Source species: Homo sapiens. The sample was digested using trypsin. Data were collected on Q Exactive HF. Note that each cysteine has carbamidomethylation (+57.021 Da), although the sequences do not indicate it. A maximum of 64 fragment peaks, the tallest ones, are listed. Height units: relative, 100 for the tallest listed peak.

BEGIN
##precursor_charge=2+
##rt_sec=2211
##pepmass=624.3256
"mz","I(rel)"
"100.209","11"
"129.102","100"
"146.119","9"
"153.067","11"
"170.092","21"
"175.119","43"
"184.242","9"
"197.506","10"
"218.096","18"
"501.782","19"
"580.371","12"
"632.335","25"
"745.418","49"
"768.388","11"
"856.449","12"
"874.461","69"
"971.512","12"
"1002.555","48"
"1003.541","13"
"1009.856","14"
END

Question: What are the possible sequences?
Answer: NMKEIETNLR
Assignment confidence: 0.99

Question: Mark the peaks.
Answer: y1 (175.119), a2 (218.096), y8^2+ (501.782), y5 (632.335), y6 (745.418), y7-H2O (856.449), y7 (874.461), y8 (1002.555)

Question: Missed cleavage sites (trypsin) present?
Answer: Number missed: 1, directly after K3.

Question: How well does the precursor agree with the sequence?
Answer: +2.1 ppm, based on a calculated m/z of 624.3243.

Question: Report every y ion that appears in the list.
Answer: y1, y5, y6, y7 and y8.